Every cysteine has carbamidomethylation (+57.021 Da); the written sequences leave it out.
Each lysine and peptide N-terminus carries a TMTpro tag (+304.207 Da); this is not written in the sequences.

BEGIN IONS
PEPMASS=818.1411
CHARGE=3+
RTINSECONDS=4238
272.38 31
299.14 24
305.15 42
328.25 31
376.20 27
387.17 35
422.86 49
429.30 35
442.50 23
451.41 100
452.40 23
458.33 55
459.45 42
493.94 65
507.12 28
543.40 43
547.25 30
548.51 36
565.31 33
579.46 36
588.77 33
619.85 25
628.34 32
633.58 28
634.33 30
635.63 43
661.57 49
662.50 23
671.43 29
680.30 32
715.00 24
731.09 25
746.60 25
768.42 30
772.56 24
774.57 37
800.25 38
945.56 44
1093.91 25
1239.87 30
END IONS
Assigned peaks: y2 272.38 | y9 2+ 507.12 | b11 2+ 635.63
Peptide call: QAGVLAAAALVGLAEAEEVLPR, toss-up

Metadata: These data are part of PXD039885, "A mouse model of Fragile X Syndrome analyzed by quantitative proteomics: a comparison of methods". The sample was prepared from Mus musculus. Digest: trypsin. Spectra were recorded on Orbitrap Eclipse using HCD fragmentation. Expect fragment mass errors of up to 0.5 m/z.